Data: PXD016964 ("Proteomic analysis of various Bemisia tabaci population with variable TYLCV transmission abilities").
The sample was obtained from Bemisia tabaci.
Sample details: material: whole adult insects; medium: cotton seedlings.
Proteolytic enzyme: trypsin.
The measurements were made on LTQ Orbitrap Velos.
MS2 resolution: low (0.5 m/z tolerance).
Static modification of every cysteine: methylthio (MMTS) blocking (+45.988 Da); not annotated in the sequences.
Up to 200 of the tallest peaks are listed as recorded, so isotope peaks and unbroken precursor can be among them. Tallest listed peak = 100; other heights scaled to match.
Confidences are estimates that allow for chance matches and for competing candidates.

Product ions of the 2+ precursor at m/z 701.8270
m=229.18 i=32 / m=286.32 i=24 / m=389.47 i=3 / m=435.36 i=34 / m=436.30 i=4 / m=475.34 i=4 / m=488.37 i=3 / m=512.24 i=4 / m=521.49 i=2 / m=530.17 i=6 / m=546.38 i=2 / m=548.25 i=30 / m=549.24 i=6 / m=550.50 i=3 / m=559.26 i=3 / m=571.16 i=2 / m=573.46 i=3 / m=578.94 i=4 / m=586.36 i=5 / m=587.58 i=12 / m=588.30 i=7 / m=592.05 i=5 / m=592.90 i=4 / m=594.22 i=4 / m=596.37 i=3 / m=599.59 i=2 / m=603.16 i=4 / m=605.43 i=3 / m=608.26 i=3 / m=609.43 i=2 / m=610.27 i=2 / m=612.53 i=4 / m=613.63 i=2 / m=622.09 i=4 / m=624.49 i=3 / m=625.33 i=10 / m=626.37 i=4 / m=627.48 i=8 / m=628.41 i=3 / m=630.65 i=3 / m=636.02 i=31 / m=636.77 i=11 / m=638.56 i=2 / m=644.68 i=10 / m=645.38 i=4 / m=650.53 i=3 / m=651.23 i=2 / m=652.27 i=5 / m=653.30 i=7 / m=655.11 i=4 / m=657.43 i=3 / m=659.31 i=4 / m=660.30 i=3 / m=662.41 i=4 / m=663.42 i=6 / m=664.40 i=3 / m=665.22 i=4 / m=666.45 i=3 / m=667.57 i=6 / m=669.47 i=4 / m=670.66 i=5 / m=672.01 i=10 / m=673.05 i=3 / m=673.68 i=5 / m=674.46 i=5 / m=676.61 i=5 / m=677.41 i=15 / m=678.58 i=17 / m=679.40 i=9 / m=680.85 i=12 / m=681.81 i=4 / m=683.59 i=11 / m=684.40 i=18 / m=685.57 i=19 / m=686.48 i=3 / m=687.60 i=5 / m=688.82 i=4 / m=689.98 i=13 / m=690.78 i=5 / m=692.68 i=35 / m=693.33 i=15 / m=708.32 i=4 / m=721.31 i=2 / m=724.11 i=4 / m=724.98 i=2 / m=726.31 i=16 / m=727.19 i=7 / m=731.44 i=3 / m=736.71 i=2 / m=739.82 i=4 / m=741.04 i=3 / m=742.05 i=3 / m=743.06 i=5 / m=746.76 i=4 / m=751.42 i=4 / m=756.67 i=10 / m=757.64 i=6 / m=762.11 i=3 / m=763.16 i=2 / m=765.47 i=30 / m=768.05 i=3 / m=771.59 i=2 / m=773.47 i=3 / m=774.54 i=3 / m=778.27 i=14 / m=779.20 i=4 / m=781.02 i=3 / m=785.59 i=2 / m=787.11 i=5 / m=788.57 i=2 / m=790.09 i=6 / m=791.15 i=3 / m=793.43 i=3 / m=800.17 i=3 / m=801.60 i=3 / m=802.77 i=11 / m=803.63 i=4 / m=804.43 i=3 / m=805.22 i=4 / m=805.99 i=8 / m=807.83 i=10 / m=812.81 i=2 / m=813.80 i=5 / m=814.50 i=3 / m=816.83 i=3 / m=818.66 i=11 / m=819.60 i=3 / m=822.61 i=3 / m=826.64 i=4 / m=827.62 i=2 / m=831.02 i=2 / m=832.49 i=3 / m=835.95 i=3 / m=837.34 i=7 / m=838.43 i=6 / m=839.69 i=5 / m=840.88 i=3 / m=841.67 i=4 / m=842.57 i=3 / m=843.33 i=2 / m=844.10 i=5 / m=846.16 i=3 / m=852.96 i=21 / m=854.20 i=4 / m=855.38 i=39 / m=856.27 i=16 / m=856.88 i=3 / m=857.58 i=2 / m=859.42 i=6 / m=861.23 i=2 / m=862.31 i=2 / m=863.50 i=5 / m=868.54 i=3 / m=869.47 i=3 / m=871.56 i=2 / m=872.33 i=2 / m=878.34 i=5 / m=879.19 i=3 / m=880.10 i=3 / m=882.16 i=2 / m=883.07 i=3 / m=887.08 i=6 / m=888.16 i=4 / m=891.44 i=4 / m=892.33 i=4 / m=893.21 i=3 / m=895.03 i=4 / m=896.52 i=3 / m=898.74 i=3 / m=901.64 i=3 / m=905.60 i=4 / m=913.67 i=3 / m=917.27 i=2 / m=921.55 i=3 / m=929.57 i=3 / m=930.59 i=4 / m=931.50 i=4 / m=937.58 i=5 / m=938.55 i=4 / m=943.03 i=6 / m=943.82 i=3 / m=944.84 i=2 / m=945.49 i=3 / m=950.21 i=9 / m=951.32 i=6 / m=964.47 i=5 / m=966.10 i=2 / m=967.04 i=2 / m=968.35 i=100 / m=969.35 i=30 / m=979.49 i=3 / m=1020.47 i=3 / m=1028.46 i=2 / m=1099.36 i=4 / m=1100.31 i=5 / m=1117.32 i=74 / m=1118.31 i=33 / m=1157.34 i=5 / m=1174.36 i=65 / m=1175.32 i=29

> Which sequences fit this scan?
NPYHLTELCGPL
Confidence in the match: confident, 99%
Other contenders: n/a

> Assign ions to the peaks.
- 229.18: y2
- 286.32: y3
- 435.36: y4
- 436.30: y4 isotope
- 512.24: b4
- 548.25: y5
- 549.24: y5 isotope
- 608.26: b5-NH3
- 625.33: b5
- 626.37: b5 isotope
- 644.68: y11 2+
- 677.41: y6
- 692.68: precursor-H2O 2+
- 726.31: b6
- 727.19: b6 isotope
- 778.27: y7
- 779.20: y7 isotope
- 855.38: b7
- 856.27: b7 isotope
- 891.44: y8
- 968.35: b8
- 969.35: b8 isotope
- 1117.32: b9
- 1118.31: b9 isotope
- 1174.36: b10
- 1175.32: b10 isotope

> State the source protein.
Small ribosomal subunit protein mS29 (BEMITA_LOCUS1177, A0A9P0C0A7), residues 374 to 385.

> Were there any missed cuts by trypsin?
Count: 0.

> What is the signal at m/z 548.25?
The ion at m/z 548.25 is y5, corresponding to the last 5 residues (LCGPL), charge 1+.

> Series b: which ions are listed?
b4, b5, b6, b7, b8, b9 and b10.